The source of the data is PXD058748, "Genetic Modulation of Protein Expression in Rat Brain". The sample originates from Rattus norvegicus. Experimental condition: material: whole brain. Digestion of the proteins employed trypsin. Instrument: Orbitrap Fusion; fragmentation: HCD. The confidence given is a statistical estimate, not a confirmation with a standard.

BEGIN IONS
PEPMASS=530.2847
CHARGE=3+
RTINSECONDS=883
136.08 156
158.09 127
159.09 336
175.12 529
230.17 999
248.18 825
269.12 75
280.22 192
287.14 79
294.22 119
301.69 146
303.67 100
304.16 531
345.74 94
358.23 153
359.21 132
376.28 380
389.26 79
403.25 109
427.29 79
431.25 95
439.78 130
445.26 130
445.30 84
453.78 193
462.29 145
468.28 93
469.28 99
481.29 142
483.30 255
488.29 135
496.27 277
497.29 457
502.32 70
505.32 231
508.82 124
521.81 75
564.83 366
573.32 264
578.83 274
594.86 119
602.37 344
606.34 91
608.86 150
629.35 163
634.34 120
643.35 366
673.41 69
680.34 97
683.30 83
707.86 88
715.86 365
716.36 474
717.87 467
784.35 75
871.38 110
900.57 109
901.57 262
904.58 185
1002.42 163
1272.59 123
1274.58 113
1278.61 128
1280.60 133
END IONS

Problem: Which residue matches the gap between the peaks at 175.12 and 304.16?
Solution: Peak-to-peak difference 129.04; matches glutamate (E), residue mass 129.04.

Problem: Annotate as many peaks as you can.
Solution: 136.08 -> Y immonium; 158.09 -> y1-NH3; 175.12 -> y1; 230.17 -> tag ion; 287.14 -> y2-NH3; 294.22 -> b1 2+; 304.16 -> y2; 403.25 -> b3 2+; 445.26 -> b4-NH3 2+; 453.78 -> b4 2+; 488.29 -> b5-H2O 2+; 497.29 -> b5 2+; 578.83 -> b6 2+; 643.35 -> b7 2+; 683.30 -> y5; 707.86 -> b8 2+; 784.35 -> y6; 871.38 -> y7; 1002.42 -> y8

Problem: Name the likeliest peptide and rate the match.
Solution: (+229.16)-K(+229.16)MSTSYEER
Confidence in the match: high, 99%